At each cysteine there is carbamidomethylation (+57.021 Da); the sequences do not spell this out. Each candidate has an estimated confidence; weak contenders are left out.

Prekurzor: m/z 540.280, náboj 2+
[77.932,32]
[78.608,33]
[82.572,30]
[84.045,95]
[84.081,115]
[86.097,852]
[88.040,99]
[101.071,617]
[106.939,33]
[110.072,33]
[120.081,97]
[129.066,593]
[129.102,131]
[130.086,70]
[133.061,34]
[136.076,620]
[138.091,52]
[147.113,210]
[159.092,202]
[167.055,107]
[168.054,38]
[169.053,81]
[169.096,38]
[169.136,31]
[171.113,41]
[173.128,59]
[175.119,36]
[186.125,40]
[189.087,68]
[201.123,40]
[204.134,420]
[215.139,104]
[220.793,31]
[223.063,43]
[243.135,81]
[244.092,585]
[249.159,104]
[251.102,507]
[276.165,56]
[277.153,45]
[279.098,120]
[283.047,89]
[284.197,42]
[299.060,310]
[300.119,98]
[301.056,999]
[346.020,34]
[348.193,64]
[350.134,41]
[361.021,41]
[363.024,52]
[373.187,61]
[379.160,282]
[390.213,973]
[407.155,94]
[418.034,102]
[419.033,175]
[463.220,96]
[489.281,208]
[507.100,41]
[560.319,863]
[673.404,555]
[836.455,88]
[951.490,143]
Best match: GADYIAVWGK
Certainty: confident, 99%
Elemental formula: C51H74N12O14
Cleavages seen: 8 of 9
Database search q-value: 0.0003
Protein match: DUF4861 domain-containing protein (Fjoh_3122, A5FF84)
Location: 205-214
Taxon: Flavobacterium johnsoniae
Explained peaks:
ion	m/z
y1	147.11
y2	204.13
y3	390.21
y4	489.28
y5	560.32
y6	673.40
y8	951.49
b2	129.07
b3	244.09
b4	407.16
y1-H2O	129.10
y1-NH3	130.09
y2-H2O	186.13
y3-NH3	373.19
a2	101.07
a4	379.16
internal-AV	171.11
internal-YI-CO	249.16
internal-DY-CO	251.10
internal-YI	277.15
internal-DY	279.10
internal-IAV	284.20
internal-YIA	348.19
internal-ADY	350.13
internal-ADYI	463.22
immonium K-NH3	84.08
immonium L/I	86.10
immonium D	88.04
immonium Y	136.08
immonium W	159.09

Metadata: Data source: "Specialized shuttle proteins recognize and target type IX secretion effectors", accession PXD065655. Derived from Flavobacterium johnsoniae. The sample: strain: CJ1827 (streptomycin-resistant derivative of ATCC 17061); material: cell lysate; medium: Casitone Yeast Extract (CYE); extract: anti-GFP co-immunoprecipitation after DSSO cross-linking. Digestion protease: trypsin. Instrument | Q Exactive Plus. Fragment m/z values are singly charged equivalents where a charge could be assigned, and as recorded otherwise.